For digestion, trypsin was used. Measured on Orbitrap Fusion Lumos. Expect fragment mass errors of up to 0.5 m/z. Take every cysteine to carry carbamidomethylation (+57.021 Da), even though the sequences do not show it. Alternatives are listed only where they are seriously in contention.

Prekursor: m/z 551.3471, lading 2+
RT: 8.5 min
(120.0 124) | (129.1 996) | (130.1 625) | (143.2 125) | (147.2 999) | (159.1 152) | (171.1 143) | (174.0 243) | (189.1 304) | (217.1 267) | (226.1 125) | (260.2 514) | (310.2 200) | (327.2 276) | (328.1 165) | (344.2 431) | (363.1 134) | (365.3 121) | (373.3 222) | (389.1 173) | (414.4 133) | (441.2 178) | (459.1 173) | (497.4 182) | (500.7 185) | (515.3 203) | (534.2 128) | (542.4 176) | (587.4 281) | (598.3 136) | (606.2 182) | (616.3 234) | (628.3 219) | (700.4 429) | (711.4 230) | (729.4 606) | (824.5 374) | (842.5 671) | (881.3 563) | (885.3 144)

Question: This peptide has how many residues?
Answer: Number of residues: 10.

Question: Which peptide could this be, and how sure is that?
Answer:
  TGDKLTILIK [0.99]

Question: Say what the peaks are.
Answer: y1-H2O (129.1), y1 (147.2), b2 (159.1), y2 (260.2), b7++ (365.3), y3 (373.3), b5 (515.3), prec-H2O++ (542.4), y5 (587.4), b6-H2O (598.3), b6 (616.3), y6 (700.4), b7-H2O (711.4), b7 (729.4), b8-H2O (824.5), b8 (842.5)